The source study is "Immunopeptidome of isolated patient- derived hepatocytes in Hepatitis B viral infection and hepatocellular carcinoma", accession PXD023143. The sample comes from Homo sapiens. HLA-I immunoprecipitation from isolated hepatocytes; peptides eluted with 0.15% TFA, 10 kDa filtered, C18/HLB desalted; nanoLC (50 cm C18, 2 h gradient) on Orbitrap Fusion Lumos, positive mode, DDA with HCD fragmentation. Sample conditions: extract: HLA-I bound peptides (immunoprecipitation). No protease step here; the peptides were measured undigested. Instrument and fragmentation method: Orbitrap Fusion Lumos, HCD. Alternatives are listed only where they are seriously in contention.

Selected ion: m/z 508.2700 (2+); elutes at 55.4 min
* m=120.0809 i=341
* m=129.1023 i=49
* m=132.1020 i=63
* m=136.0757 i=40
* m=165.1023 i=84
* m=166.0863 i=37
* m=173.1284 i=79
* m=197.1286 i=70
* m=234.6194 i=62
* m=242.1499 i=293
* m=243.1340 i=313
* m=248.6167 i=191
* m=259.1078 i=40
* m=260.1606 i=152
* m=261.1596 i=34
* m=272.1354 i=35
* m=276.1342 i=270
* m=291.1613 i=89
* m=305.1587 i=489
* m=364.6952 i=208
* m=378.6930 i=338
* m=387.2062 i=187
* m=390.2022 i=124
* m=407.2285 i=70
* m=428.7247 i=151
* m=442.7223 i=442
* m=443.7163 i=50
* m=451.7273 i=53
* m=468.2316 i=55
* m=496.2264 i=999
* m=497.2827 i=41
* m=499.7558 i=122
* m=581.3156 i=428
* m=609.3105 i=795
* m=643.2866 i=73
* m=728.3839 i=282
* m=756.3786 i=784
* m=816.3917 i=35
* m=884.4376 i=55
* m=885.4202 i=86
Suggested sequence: RDSHIFQL
How sure: 99%
PTMs: none
Molecular formula: C45H70N14O13
Monoisotopic mass: 1014.5247 Da
Precursor mass error: +0.8 ppm
Share of listed intensity explained: 82%
Species: Homo sapiens
Neutral mass: 1014.525 Da
Marked peaks: 120.0809: Imm-F, 132.1020: y1, 242.1499: y2-H2O, 243.1340: y2-NH3, 248.6167: b4^2, 260.1606: y2, 261.1596: int. IF, 272.1354: b2, 276.1342: int. FQ, 305.1587: b5^2, 378.6930: b6^2, 390.2022: y3-NH3, 407.2285: y3, 442.7223: b7^2, 468.2316: a4, 496.2264: b4, 499.7558: precursor-NH3^2, 581.3156: a5, 609.3105: b5, 728.3839: a6, 756.3786: b6, 884.4376: b7